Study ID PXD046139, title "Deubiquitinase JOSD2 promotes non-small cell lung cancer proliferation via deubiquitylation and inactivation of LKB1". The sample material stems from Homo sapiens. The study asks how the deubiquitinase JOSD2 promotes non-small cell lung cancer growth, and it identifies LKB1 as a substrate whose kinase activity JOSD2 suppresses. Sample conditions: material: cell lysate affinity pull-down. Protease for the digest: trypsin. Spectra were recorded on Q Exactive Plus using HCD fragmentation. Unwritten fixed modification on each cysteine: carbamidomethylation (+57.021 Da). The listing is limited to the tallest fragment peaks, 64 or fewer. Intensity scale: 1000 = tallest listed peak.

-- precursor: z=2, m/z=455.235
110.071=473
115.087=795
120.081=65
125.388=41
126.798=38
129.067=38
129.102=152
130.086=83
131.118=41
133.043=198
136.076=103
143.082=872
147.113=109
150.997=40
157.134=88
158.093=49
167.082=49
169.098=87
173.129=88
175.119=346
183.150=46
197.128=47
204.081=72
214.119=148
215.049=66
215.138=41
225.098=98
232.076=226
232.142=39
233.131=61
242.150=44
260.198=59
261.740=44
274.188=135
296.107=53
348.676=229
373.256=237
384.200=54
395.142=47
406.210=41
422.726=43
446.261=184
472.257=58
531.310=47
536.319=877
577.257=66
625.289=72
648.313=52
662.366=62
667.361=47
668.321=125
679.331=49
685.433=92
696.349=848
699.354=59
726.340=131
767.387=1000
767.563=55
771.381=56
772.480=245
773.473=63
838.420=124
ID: AAACYVVR
Confidence: 99%
Alternative assignments: n/a
Chemical formula: C39H64N12O11S | Monoisotopic mass: 908.4538 Da | Bonds covered: 7 of 7 | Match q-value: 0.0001 | Protein: Zinc finger and BTB domain-containing protein 11 (ZBTB11, O95625) | Protein positions: 36-43
Matched peaks: [(175.12, "y1"), (274.19, "y2"), (373.26, "y3"), (536.32, "y4"), (696.35, "y5"), (348.68, "y5²⁺"), (767.39, "y6"), (384.20, "y6²⁺"), (838.42, "y7"), (143.08, "b2"), (214.12, "b3"), (158.09, "y1-NH3"), (679.33, "y5-NH3"), (115.09, "a2"), (204.08, "internal-AC-CO"), (232.08, "internal-AC"), (133.04, "immonium C(cam)"), (136.08, "immonium Y")]